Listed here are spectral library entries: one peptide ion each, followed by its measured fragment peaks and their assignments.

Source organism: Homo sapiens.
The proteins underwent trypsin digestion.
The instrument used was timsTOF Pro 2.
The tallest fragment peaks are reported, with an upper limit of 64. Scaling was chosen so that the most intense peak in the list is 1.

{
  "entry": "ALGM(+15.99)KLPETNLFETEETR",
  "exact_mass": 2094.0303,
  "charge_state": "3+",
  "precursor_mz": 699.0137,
  "mz_array": [405.211, 456.213, 486.295, 489.250, 517.264, 534.245, 593.317, 616.980, 630.357, 635.301, 639.819, 643.843, 648.830, 663.354, 666.364, 684.342, 686.344, 693.675, 694.282, 694.417, 700.697, 713.341, 734.866, 736.394, 746.325, 762.851, 764.337, 767.360, 801.370, 809.447, 856.461, 866.422, 869.432, 893.392, 895.453, 908.512, 911.408, 914.448, 923.962, 938.442, 947.432, 1001.511, 1024.490, 1031.514, 1043.499, 1054.531, 1064.513, 1071.542, 1156.638, 1184.637, 1397.712, 1465.648, 1479.732, 1506.689, 1577.782, 1669.806, 1736.855, 1773.841, 1838.873, 1910.904, 1915.901, 1987.993, 2097.288, 2250.113],
  "intensity_array": [0.061, 0.087, 0.051, 0.048, 0.069, 0.049, 0.047, 0.050, 0.143, 0.557, 0.041, 0.075, 0.051, 0.055, 0.072, 0.051, 0.080, 0.077, 0.055, 0.054, 0.077, 0.093, 0.052, 0.056, 0.102, 0.044, 0.591, 0.054, 0.076, 0.078, 0.156, 0.072, 0.048, 0.073, 0.059, 0.047, 1.000, 0.063, 0.059, 0.099, 0.100, 0.042, 0.146, 0.050, 0.045, 0.150, 0.044, 0.248, 0.182, 0.509, 0.234, 0.241, 0.065, 0.104, 0.056, 0.086, 0.062, 0.117, 0.115, 0.226, 0.105, 0.063, 0.117, 0.041],
  "ann": ["y3", "y7^2", "", "", "", "y4", "", "", "b6", "y5", "", "", "", "", "b12^2", "", "", "", "", "", "", "", "", "", "y6-H2O", "", "y6", "", "", "", "b8", "", "", "y7-H2O", "", "", "y7", "", "", "", "y16-NH3^2", "", "y8", "", "", "b10-NH3", "", "b10", "a11", "b11", "", "", "", "", "", "", "", "", "", "y16", "", "", "", ""]
}
Confidence in the match: confident

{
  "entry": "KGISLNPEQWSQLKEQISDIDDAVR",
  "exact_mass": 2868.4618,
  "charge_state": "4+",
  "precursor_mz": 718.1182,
  "mz_array": [242.184, 304.178, 345.235, 386.234, 433.985, 460.258, 559.275, 564.258, 575.275, 577.303, 596.329, 601.243, 602.584, 613.362, 672.310, 688.360, 704.128, 706.008, 711.329, 741.697, 742.312, 754.034, 762.297, 785.046, 799.459, 803.384, 806.402, 813.397, 815.427, 815.922, 823.404, 831.399, 839.464, 873.455, 890.422, 912.056, 925.725, 933.986, 934.485, 940.477, 951.974, 967.530, 968.533, 970.029, 994.509, 1004.499, 1016.507, 1136.536, 1183.546, 1381.728, 1435.678, 1501.788, 1612.809, 1716.854, 1738.923, 1819.976, 1903.925, 1980.027, 2014.014, 2030.000, 2162.055, 2183.095, 2257.073, 2515.692],
  "intensity_array": [0.044, 0.047, 0.079, 0.064, 0.046, 0.055, 0.049, 0.078, 0.325, 0.220, 0.056, 0.060, 0.055, 1.000, 0.056, 0.137, 0.050, 0.053, 0.073, 0.049, 0.052, 0.042, 0.043, 0.048, 0.043, 0.433, 0.043, 0.065, 0.049, 0.104, 0.053, 0.080, 0.357, 0.059, 0.203, 0.075, 0.045, 0.114, 0.247, 0.044, 0.182, 0.095, 0.149, 0.045, 0.043, 0.076, 0.051, 0.086, 0.067, 0.068, 0.144, 0.070, 0.077, 0.582, 0.089, 0.092, 0.087, 0.126, 0.110, 0.187, 0.096, 0.047, 0.150, 0.113],
  "ann": ["internal LK", "", "", "b4", "", "y4", "", "", "y5", "b10^2", "b6-NH3", "", "", "b6", "", "y6", "", "", "", "", "", "", "", "", "", "y7", "", "", "y14^2", "", "", "", "b8", "", "y8", "", "", "b16^2", "b16^2 isotope", "", "y16^2", "b9", "", "", "", "", "", "", "", "", "", "y13", "y14-NH3", "y15", "b15", "", "", "b17", "y17-NH3", "", "", "", "y19", ""]
}
Confidence in the match: confident